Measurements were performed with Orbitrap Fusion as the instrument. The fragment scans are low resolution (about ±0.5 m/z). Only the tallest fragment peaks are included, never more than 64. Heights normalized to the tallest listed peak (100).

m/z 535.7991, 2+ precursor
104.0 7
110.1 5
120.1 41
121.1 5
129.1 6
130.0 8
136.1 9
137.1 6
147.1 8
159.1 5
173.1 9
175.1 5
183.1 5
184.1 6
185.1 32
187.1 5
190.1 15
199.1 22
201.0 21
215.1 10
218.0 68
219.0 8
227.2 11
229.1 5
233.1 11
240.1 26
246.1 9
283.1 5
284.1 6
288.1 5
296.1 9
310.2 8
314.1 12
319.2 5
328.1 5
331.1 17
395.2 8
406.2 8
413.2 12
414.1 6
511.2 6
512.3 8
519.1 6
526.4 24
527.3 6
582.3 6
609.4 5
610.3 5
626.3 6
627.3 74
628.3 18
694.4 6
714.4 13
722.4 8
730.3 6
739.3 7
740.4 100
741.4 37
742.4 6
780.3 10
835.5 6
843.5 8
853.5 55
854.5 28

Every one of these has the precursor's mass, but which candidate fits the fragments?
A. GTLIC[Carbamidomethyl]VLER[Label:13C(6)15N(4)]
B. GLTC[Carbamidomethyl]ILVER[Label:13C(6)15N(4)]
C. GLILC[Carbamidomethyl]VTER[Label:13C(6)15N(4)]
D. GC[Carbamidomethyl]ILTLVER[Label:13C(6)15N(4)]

D. Matched b and y ion counts: 4 for A, 4 for B, 3 for C and 9 for D.

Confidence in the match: almost certain
Assigned peaks: y1+ = 185.1, y2+ = 314.1, y3+ = 413.2, y4+ = 526.4, y5+ = 627.3, y6+ = 740.4, y7+ = 853.5, b2+ = 218.0, b3+ = 331.1, y2-H2O+ = 296.1, y3-H2O+ = 395.2, y5-H2O+ = 609.4, y5-NH3+ = 610.3, y6-H2O+ = 722.4, y7-H2O+ = 835.5, b2-NH3+ = 201.0, b7-H2O+ = 739.3, a2+ = 190.1, y4+ isotope = 527.3, y5+ isotope = 628.3, y6+ isotope = 741.4, y7+ isotope = 854.5